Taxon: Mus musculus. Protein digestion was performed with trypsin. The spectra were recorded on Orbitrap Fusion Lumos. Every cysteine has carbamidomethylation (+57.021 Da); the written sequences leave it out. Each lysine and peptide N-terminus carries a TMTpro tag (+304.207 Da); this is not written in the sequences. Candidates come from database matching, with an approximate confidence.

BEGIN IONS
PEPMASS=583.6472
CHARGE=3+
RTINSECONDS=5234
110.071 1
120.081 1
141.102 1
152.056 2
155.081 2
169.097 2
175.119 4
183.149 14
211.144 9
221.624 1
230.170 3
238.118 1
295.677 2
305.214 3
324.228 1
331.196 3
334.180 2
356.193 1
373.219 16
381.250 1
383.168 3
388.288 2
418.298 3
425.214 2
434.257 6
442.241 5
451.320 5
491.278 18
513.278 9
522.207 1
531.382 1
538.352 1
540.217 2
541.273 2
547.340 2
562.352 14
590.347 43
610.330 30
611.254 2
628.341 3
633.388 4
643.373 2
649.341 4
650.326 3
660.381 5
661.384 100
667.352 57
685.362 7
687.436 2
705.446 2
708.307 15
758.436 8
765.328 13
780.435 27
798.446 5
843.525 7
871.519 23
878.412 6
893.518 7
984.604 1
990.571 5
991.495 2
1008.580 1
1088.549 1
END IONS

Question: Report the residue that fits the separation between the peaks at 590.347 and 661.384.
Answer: A residue mass of 71.037, that of alanine (A), matches the observed gap of 71.037.

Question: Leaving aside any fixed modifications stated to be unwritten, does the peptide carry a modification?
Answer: Yes - phosphorylation on S11.

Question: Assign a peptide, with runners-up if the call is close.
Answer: {"EGVAPLLGPAS(ph)PTR": "confident"}

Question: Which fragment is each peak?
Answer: b4 661.38 | y7-H3PO4 667.35 | b3 590.35 | y6-H3PO4 610.33 | y8-H3PO4 780.44 | b6 871.52 | b2 491.28 | y3 373.22 | y6 708.31 | internal PL-CO 183.15 | a3 562.35 | y7 765.33 | y5-H3PO4 513.28 | internal PL 211.14 | b5 758.44 | a6 843.53 | y9-H3PO4 893.52 | b1 434.26 | y8 878.41 | y10-H3PO4 990.57 | y4-H3PO4 442.24 | a4 633.39 | y1 175.12 | y13-H2O^2 649.34 | intact tag 305.21 | y7^2 383.17 | y4 540.22 | y7-H3PO4^2 334.18 | b4-H2O 643.37 | internal AP 169.10 | internal GP 155.08 | y5 611.25 | y9 991.50 | b7 984.60 | internal PLL 324.23 | internal AP-CO 141.10 | y4-H3PO4^2 221.62 | y4-H2O 522.21 | y10 1088.55 | y3-NH3 356.19 | internal VAPL 381.25

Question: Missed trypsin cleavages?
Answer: No site was missed.